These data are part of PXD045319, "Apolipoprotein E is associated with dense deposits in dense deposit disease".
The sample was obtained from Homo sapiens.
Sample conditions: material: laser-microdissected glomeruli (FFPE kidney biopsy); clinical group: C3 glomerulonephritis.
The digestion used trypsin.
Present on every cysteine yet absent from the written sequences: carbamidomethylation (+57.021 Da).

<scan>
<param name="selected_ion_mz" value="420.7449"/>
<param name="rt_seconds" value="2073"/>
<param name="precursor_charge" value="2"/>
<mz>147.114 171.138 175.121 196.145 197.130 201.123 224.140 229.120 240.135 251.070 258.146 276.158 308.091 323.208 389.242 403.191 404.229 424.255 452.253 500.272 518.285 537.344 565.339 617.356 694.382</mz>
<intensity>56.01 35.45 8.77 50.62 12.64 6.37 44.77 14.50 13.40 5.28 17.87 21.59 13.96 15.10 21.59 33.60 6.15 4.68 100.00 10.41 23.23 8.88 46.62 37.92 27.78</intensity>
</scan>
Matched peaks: 147.114 -> y1+, 258.146 -> y2-H2O+, 276.158 -> y2+, 323.208 -> internal PKP, 389.242 -> y3+, 452.253 -> b4+, 537.344 -> a5+, 565.339 -> b5+, 694.382 -> b6+
Best match: EPKPLEK (confidence 0.60) / none of these (confidence 0.40)